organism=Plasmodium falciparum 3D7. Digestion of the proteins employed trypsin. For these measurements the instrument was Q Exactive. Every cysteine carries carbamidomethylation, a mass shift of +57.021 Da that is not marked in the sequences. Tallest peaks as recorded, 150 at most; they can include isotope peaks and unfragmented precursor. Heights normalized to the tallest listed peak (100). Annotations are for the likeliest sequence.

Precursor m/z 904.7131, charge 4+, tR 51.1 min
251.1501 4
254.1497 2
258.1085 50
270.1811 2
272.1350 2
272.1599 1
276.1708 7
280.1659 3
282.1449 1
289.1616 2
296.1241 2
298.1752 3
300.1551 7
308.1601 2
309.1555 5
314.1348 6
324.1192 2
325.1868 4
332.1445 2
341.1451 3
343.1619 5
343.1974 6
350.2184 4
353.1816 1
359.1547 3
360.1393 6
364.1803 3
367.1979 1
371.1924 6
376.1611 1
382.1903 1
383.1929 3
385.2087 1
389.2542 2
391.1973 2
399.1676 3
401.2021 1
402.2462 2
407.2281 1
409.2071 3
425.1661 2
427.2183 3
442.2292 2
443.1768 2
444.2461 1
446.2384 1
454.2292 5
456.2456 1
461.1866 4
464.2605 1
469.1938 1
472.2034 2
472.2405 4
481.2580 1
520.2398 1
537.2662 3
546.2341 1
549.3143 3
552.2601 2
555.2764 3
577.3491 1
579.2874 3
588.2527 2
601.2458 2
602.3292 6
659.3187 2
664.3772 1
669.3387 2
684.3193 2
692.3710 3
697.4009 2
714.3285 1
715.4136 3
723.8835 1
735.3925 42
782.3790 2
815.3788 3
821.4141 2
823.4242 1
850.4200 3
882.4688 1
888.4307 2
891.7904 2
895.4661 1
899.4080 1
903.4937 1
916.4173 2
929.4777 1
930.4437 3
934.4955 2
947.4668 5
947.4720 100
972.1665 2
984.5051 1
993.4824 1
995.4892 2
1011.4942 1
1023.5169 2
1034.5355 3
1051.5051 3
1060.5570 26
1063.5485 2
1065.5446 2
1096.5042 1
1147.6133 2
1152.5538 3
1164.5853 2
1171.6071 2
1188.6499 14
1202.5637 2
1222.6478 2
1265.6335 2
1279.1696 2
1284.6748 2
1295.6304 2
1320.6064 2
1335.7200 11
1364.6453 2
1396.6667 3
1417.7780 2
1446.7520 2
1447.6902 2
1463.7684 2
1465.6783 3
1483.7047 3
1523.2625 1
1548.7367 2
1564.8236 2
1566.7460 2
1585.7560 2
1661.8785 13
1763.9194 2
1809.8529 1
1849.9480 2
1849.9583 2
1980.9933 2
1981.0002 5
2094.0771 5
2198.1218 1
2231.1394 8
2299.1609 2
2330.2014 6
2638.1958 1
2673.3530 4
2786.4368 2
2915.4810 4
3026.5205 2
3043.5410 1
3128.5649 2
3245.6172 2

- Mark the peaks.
  289.1616 (y2 +NR), 402.2462 (y3 +L), 549.3143 (y4 +F), 735.3925 (y5 +W), 850.4200 (y6 +D), 947.4720 (y7 +P), 1060.5570 (y8 +I), 1188.6499 (y9 +K), 1335.7200 (y10 +F), 1463.7684 (y11 +Q), 1564.8236 (y12 +T), 1661.8785 (y13 +P), 1849.9583 (y15 +ST), 1981.0002 (y16 +M), 2094.0771 (y17 +I), 2231.1394 (y18 +H), 2330.2014 (y19 +V), 1279.1696 (y21^2+ +NI), 972.1665 (y24^3+ +EID), 3043.5410 (y25 +E), 3245.6172 (y27 +TT), 258.1085 (b3 +AGE), 371.1924 (b4 +L), 472.2405 (b5 +T), 272.1350 (y2-NH3), 930.4437 (y7-NH3), 1446.7520 (y11-NH3), 723.8835 (y11-NH3^2+), 3026.5205 (y25-NH3), 353.1816 (b4-H2O), 454.2292 (b5-H2O), 555.2764 (b6-H2O), 684.3193 (b7-H2O), 343.1974 (a4), 444.2461 (a5), 251.1501 (int HI), 276.1708 (int FK), 282.1449 (int GEL-H2O), 300.1551 (int GEL), 314.1348 (int TTE-H2O), 332.1445 (int TTE), 343.1619 (int IDN), 350.2184 (int IVH), 360.1393 (int TEE), 382.1903 (int HIM), 389.2542 (int FKI), 399.1676 (int PDW), 401.2021 (int GELT), 442.2292 (int DNIV), 456.2456 (int IDNI), 461.1866 (int TTEE), 464.2605 (int NIVH), 472.2034 (int EIDN), 481.2580 (int VHIM), 546.2341 (int PDWF), 602.3292 (int PTQFK), 659.3187 (int PDWFL), 715.4136 (int PTQFKI)

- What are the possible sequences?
  AGELTTEEIDNIVHIMSTPTQFKIPDWFLNR
Assignment confidence: 0.99
Could also be: none close

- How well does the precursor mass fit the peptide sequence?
  By calculation the m/z is 904.7093, which means an error of +4.2 ppm.

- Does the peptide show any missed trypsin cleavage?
  1 in total, after K23.